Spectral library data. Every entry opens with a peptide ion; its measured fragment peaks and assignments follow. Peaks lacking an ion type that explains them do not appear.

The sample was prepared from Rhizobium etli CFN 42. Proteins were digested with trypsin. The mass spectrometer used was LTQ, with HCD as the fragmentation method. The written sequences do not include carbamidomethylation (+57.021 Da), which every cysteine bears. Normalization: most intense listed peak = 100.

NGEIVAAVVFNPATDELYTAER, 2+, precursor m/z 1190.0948
1265.604	100.0 y11
1526.716	61.1 y13
1625.785	54.2 y14
301.115	51.8 b3
1379.647	46.8 y12
881.437	27.3 y7
414.199	27.2 b4
655.342	25.7 b7
1724.852	23.6 y15
172.072	20.6 b2
754.411	19.7 b8
175.119	19.4 y1
638.314	18.5 b7-NH3
1867.929	16.6 y17 M+1
1795.890	14.5 y16
584.305	13.6 b6
1866.924	12.8 y17
513.268	12.1 b5
567.277	10.9 b6-NH3
476.248	9.6 y4
737.383	9.5 b8-NH3
1097.508	9.1 y9
752.395	8.6 y6
1362.629	7.7 y12-NH3
1168.547	7.4 y10
341.219	7.3 int(VAAV)
300.156	7.2 int(GEI)
496.240	7.0 b5-NH3
996.466	6.8 y8
242.151	6.3 int(VAA)
637.332	5.9 b7-H2O
853.482	5.6 b9
375.198	5.5 y3
120.081	5.4 imm(F)
1965.997	5.2 y18
284.089	4.8 b3-NH3
397.171	4.8 b4-NH3
Confidence in the match: 99%

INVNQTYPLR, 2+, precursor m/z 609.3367
891.470	100.0 y7
228.135	84.7 b2
990.539	82.1 y8
385.257	45.6 y3
649.369	45.0 y5
777.427	35.0 y6
175.119	29.1 y1
548.321	28.8 y4
1104.582	24.0 y9
211.108	14.6 b2-NH3
874.446	14.0 y7-NH3
327.203	10.4 b3
200.140	8.5 a2
136.076	7.4 imm(Y)
Confidence in the match: 99%

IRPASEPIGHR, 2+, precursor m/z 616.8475
963.502	100.0 y9
253.167	58.7 b2-NH3
175.119	47.7 y1
608.337	33.3 p-NH3++
270.193	32.7 b2
579.336	27.4 y5
1058.579	21.5 b10
654.357	19.7 b6
482.255	18.7 y9++
607.845	18.6 p-H2O++
110.072	9.7 imm(H)
921.517	8.0 b9
1030.576	6.4 a10
158.093	6.4 y1-NH3
551.792	5.8 y10-NH3++
560.306	4.7 y10++
795.409	4.7 y7
626.364	4.4 a6
946.477	4.4 y9-NH3
529.792	4.1 b10++
864.497	3.9 b8
945.494	2.1 y9-H2O
385.174	2.0 int(PASE)
562.315	1.9 y5-NH3
157.109	1.8 y1-H2O
112.087	1.7 imm(R-NH3)
Confidence in the match: 99%

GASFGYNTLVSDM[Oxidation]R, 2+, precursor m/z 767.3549
1171.544	100.0 y10
524.215	96.6 y4
951.458	90.9 y8
1107.545	89.5 y10-CH4SO
623.283	76.0 y5
887.460	67.5 y8-CH4SO
322.155	66.3 y2
837.415	57.0 y7
736.368	49.9 y6
1114.523	43.0 y9
120.081	41.8 imm(F)
216.098	39.6 b3
258.157	36.2 y2-CH4SO
1050.524	35.1 y9-CH4SO
207.113	33.3 int(SF-CO)
559.285	30.7 y5-CH4SO
773.417	30.6 y7-CH4SO
460.216	26.6 y4-CH4SO
672.370	24.8 y6-CH4SO
175.119	23.8 y1
136.076	21.5 imm(Y)
198.088	18.0 b3-H2O
437.183	16.9 y3
292.130	16.8 int(SFG)
934.435	16.4 y8-NH3
565.242	15.5 b6-H2O
1154.518	15.0 y10-NH3
235.108	12.4 int(SF)
345.157	12.4 b4-H2O
933.447	11.3 y8-H2O
129.066	10.2 b2
1254.612	9.9 y11-CH4SO
1318.612	9.9 y11
402.178	8.9 b5-H2O
420.189	8.2 b5
392.194	8.1 a5
Confidence in the match: 99%

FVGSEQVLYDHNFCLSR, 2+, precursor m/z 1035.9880
1211.529	100.0 y9
1324.613	97.0 y10
933.438	78.9 y7
1048.465	64.6 y8
1423.682	38.2 y11
912.922	29.1 y15++
219.150	26.2 a2
796.379	24.4 y6
1551.738	17.2 y12
648.300	14.9 b6
175.119	14.6 y1
247.145	13.9 b2
120.081	12.8 imm(F)
747.368	12.6 b7
1027.482	12.5 p-NH3++
682.335	12.5 y5
535.266	11.2 y4
262.152	8.7 y2
884.411	8.4 y14++
767.865	8.4 y12-NH3++
402.163	8.0 int(GSEQ)
1824.830	7.9 y15
520.241	7.6 b5
1307.594	7.4 y10-NH3
962.457	7.0 y16++
1306.602	6.5 y10-H2O
729.358	6.3 b7-H2O
712.341	6.1 y11++
228.135	6.0 int(QV)
304.166	6.0 b3
345.142	5.9 int(SEQ)
662.809	5.9 y10++
1534.715	5.5 y12-NH3
719.374	5.4 a7
860.457	5.3 b8
1275.610	5.2 b11
258.110	5.1 int(EQ)
1680.781	5.0 y13
630.292	5.0 b6-H2O
1194.500	5.0 y9-NH3
767.370	4.7 y12-H2O++
1031.439	4.7 y8-NH3
916.408	4.6 y7-NH3
Confidence in the match: 99%

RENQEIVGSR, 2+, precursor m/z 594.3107
585.799	100.0 p-NH3++
175.119	54.5 y1
585.302	27.6 p-H2O++
657.296	21.0 b5
1031.510	19.8 y9
869.451	19.6 b7
302.147	18.7 y3-NH3
770.378	18.4 b6
1013.500	17.4 b9
158.093	12.1 y1-NH3
531.327	11.9 y5
902.467	6.2 y8
401.216	5.9 y4-NH3
926.471	5.8 b8
245.125	4.2 y2-NH3
418.244	3.8 y4
319.173	3.6 y3
Confidence in the match: 99%